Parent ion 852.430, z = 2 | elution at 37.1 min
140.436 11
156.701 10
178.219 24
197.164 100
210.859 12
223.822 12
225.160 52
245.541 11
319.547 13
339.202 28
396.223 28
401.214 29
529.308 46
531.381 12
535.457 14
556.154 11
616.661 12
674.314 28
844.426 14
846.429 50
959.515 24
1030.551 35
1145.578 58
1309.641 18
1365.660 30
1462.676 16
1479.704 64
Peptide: [Delta:H(2)C(2)]-VVNGYDAITTDKPER (80%); something unlisted (20%)
Observed mass: 1702.845 Da
Explained peaks:
- y3, 401.214
- y4, 529.308
- y7, 846.429
- y8, 959.515
- y9, 1030.551
- y10, 1145.578
- y12, 1365.660
- y13, 1479.704
- b2, 225.160
- b3, 339.202
- b4, 396.223
- b6, 674.314
- y13-17, 1462.676
- a2, 197.164

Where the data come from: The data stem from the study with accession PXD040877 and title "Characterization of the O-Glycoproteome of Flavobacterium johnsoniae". In terms of species, the sample is from Flavobacterium johnsoniae UW101. Recorded for this sample: strain: UW101; extract: SDS-PAGE gel bands, trypsin digest. Cleavage enzyme: trypsin. Instrument for these spectra: Orbitrap Fusion Lumos.